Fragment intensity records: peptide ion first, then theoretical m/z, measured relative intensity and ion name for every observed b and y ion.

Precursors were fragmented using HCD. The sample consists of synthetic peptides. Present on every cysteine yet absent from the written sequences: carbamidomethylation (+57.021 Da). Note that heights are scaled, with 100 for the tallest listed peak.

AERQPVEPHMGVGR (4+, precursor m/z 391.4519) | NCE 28
175.119: 9 y1; 201.087: 8 b2
232.140: 10 y2; 243.127: 13 b4++
260.139: 3 y5++; 291.653: 19 b5++
328.668: 68 y6++; 331.209: 4 y3
341.188: 5 b6++; 357.188: 23 b3
360.187: 19 y10+++; 377.195: 100 y7++
388.230: 65 y4; 441.716: 10 y8++
454.235: 2 b8++; 454.907: 20 y12+++
485.247: 67 b4; 491.250: 10 y9++
497.921: 34 y13+++; 519.271: 74 y5
522.765: 3 b9++; 539.777: 15 y10++
656.330: 20 y6; 681.368: 5 b6
753.382: 23 y7; 810.410: 3 b7
882.425: 5 y8; 907.463: 2 b8

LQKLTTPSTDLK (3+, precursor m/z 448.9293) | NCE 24
147.113: 7 y1; 242.150: 14 b2
260.197: 45 y2; 292.692: 2 b5++
330.682: 71 y6++; 343.216: 10 b6++
370.245: 4 b3; 375.224: 2 y3
381.206: 5 y7++; 476.271: 7 y4
483.329: 4 b4; 543.295: 5 b10++
552.319: 14 y10++; 563.304: 21 y5
584.377: 9 b5; 616.348: 8 y11++
660.356: 100 y6; 685.424: 14 b6
761.404: 6 y7; 862.452: 4 y8
975.536: 4 y9

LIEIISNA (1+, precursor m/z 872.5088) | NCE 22
204.098: 3 y2; 227.175: 8 b2
291.130: 3 y3; 356.218: 41 b3
404.214: 18 y4; 469.302: 100 b4
517.298: 10 y5; 582.386: 67 b5
646.341: 8 y6; 669.418: 31 b6
783.461: 19 b7

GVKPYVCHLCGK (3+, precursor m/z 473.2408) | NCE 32
147.113: 12 y1; 157.097: 6 b2
204.134: 15 y2; 307.658: 6 y5++
364.165: 26 y3; 382.245: 1 b4
387.673: 7 y6++; 437.207: 5 y7++
471.237: 3 b8++; 477.249: 25 y4
518.739: 16 y8++; 527.779: 1 b9++
545.308: 8 b5; 567.265: 100 y9++
614.308: 21 y5; 631.313: 24 y10++
644.377: 6 b6; 774.339: 29 y6
804.407: 3 b7; 873.407: 28 y7
1036.470: 16 y8; 1133.523: 6 y9

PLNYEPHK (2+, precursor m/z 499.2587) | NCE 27
147.113: 23 y1; 211.144: 34 b2
325.187: 16 b3; 381.224: 36 y3
426.206: 6 b7++; 450.732: 11 y7++
488.250: 3 b4; 510.267: 10 y4
617.293: 11 b5; 673.330: 20 y5
787.373: 100 y6; 851.405: 8 b7
900.457: 42 y7

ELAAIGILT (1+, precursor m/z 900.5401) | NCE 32
233.150: 12 y2; 243.134: 16 b2
314.171: 55 b3; 385.208: 92 b4
498.292: 11 b5; 555.314: 100 b6
668.398: 36 b7